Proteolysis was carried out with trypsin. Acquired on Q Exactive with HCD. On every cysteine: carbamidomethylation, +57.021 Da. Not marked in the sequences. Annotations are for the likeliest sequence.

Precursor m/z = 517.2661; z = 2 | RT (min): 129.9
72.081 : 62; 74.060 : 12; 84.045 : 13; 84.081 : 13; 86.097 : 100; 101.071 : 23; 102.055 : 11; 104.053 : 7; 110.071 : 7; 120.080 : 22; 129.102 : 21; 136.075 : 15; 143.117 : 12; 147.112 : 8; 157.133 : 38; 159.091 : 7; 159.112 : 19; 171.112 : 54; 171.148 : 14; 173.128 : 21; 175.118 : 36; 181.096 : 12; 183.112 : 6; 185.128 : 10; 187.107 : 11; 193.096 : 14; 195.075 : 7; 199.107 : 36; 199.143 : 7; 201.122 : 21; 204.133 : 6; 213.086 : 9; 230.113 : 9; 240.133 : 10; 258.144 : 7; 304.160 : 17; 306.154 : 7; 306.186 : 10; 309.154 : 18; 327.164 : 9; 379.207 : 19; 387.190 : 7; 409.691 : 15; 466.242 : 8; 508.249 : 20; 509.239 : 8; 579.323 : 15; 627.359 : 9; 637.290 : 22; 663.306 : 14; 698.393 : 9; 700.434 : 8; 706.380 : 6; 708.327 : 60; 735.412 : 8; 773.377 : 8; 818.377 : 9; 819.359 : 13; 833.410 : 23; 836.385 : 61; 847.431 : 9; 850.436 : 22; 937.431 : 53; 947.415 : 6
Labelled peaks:
mz,ion
86.10,immonium L/I
72.08,immonium V
175.12,y1
833.41,y7
120.08,immonium F
173.13,a2
201.12,b2
304.16,y2
663.31,y5
84.05,immonium E-H2O
74.06,immonium T
102.06,immonium E
240.13,b3-H2O
258.14,b3
183.11,b2-H2O
Peptide matches:
  VTGLFPDER (prob. 98%)
PTMs: none
Monoisotopic mass: 1032.5240 Da
Mass error: -6.2 ppm
Intensity explained: 32%
Backbone bonds with an ion: 5 of 8
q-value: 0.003